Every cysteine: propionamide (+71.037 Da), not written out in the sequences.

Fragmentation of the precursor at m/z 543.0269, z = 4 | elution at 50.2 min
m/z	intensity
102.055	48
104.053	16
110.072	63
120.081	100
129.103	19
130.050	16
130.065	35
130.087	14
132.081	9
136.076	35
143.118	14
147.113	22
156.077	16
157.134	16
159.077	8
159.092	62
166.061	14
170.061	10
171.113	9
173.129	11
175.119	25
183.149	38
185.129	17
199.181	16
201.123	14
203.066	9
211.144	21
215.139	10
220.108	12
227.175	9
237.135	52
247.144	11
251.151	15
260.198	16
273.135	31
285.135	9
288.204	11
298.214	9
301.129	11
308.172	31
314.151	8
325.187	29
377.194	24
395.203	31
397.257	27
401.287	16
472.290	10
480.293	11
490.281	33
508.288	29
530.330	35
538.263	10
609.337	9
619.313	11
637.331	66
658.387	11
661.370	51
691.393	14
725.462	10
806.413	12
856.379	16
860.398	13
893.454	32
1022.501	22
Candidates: {"VHASIEPLNWESDFFHLK": "near certain"}
Mods: none
Molecular formula: C102H145N25O28
Calculated monoisotopic mass: 2168.0691 Da
Matched intensity: 65%
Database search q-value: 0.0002
Observed mass: 2168.078 Da
Marked peaks:
102.055: E immonium
110.072: H immonium
120.081: F immonium
129.103: y1-H2O
130.087: y1-NH3
147.113: y1
159.077: internal-AS
159.092: W immonium
173.129: internal-SI-CO
183.149: internal-PL-CO
201.123: internal-SI
203.066: internal-SD
211.144: internal-PL
237.135: b2
251.151: internal-HL
260.198: y2
273.135: internal-NW-CO
285.135: internal-FH
301.129: internal-NW
308.172: b3
325.187: internal-PLN
377.194: b4-H2O
395.203: b4
397.257: y3
480.293: a5
490.281: b5-H2O
508.288: b5
609.337: a6
637.331: b6
691.393: y5
806.413: y6
893.454: y7
1022.501: y8

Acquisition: Enzyme used for proteolysis: trypsin. The mass spectrometer used for acquisition was Q Exactive.